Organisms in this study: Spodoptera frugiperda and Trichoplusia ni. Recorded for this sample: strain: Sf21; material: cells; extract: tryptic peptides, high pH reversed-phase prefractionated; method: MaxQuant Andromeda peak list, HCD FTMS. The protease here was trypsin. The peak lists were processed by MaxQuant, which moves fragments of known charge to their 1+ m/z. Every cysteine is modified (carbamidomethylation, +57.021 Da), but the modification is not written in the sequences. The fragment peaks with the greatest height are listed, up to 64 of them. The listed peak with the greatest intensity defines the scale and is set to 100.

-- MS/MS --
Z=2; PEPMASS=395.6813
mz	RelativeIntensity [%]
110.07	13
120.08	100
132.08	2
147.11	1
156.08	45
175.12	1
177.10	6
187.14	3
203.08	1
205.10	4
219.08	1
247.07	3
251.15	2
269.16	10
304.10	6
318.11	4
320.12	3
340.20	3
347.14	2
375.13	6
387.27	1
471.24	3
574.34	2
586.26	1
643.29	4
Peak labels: 120.08 (imm(F)); 156.08 (y1); 110.07 (imm(H)); 269.16 (y2); 304.10 (internal-GDM); 177.10 (a2); 375.13 (internal-GDMA); 643.29 (y6); 205.10 (b2); 318.11 (internal-DMA); 247.07 (internal-DM); 340.20 (y3); 471.24 (y4); 320.12 (b3); 251.15 (y2-H2O); 586.26 (y5); 203.08 (internal-MA); 219.08 (internal-DM-CO)
Possible identities:
* FGDMALH, probability 99%
Mods: none | Formula: C35H51N9O10S | Precursor error: +0.1 ppm | Share of listed intensity explained: 95% | Bonds covered: 6 of 6 | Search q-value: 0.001 | Observed mass: 789.348 Da | Residues the ladder does not order: none